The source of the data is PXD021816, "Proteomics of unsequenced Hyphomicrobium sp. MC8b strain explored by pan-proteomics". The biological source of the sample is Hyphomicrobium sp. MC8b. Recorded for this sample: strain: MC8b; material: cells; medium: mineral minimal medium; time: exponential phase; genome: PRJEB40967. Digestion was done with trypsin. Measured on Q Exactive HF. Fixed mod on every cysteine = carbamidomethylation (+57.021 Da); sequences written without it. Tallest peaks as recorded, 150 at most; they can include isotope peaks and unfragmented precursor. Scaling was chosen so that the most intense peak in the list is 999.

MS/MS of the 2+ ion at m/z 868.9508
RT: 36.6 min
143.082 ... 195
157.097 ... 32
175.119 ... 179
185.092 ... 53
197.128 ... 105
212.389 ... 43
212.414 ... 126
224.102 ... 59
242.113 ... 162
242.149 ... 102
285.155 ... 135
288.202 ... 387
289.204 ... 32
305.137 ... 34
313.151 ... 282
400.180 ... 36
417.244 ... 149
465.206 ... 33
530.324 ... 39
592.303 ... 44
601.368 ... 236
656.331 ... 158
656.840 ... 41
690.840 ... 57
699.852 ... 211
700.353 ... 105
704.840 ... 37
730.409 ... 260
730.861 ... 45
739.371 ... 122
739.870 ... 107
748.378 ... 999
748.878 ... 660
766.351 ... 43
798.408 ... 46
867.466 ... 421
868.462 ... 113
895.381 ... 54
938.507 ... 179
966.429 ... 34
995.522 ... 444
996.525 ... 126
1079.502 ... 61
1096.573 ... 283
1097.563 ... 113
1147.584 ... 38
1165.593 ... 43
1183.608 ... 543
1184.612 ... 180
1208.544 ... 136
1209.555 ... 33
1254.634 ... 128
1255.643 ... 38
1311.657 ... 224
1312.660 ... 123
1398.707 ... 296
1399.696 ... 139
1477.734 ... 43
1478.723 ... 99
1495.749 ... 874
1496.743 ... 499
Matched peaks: y1+ +R = 175.119; y2+ +L = 288.202; y3+ +E = 417.244; y4+ +I = 530.324; y5+ +A = 601.368; y6+ +E = 730.409; y8+ +AH = 938.507; y9+ +G = 995.522; y10+ +T = 1096.573; y11+ +S = 1183.608; y11++ = 592.303; y12+ +A = 1254.634; y13+ +G = 1311.657; y13++ = 656.331; y14+ +S = 1398.707; y14++ = 699.852; y15+ +P = 1495.749; y15++ = 748.378; b2+ +AA = 143.082; b3+ +V = 242.149; y11-H2O+ = 1165.593; y14-H2O++ = 690.840; y15-H2O+ = 1477.734; y15-NH3+ = 1478.723; y15-H2O++ = 739.371; PS-CO internal = 157.097; PS internal = 185.092; VP internal = 197.128; PSG-H2O internal = 224.102; PSG internal = 242.113; PSGA internal = 313.151; PSGAS internal = 400.180; y2+ iso1 = 289.204; y14++ iso1 = 700.353; y15-H2O++ iso1 = 739.870; y15++ iso1 = 748.878; y9+ iso1 = 996.525; y11+ iso1 = 1184.612; y12+ iso1 = 1255.643; y13+ iso1 = 1312.660; y15+ iso1 = 1496.743
Peptide call: AAVPSGASTGAHEAIELR, near certain
Modifications: none
Formula: C73H121N23O26
Theoretical neutral mass: 1735.8853 Da
Error: +1.0 ppm
Bonds covered: 15 of 17
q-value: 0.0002
Observed mass: 1735.887 Da
Order not fixed by the main ion series: A11-H12